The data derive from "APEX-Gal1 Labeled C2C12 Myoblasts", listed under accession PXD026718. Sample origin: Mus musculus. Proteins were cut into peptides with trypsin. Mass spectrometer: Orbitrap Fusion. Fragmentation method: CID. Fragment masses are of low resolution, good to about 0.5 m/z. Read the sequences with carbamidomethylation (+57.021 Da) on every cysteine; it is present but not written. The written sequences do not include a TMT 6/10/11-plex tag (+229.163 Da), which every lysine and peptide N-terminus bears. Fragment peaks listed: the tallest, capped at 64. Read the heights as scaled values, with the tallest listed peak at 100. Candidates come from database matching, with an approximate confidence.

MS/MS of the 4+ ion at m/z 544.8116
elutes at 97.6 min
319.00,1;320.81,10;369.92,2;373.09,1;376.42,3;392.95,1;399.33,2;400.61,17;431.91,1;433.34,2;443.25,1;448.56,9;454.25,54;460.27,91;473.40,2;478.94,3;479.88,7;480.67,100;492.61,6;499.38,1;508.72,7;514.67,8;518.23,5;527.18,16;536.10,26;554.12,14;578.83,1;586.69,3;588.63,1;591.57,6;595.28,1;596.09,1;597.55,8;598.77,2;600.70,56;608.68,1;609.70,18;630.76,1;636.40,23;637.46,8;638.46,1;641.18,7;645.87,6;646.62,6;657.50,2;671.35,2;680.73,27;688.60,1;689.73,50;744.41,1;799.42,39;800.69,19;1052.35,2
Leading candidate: ATAYYPSSFPEKK (99%)
Modifications: only the fixed ones
Chemical formula: C94[13C]12H161N18[15N]3O27
Calculated monoisotopic mass: 2175.2184 Da
Error: -0.5 ppm
Intensity explained: 64%
Cleavages seen: 8 of 12
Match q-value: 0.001
From protein: Transmembrane protein 119 (Tmem119, Q8R138)
Species: Mus musculus
Stretches of unproven order: A1-A3, P10-K12
Labelled peaks:
480.67  y4^2+
460.27  y8^3+
689.73  y8^2+
799.42  b5
680.73  y8-H2O^2+ or y8-NH3^2+
536.10  b8^2+
636.40  b4
609.70  b9^2+
527.18  b8-H2O^2+ or b8-NH3^2+
554.12  y5^2+
448.56  b6^2+
637.46  b4 M+1
597.55  y6^2+
641.18  y7^2+
376.42  y1
473.40  b3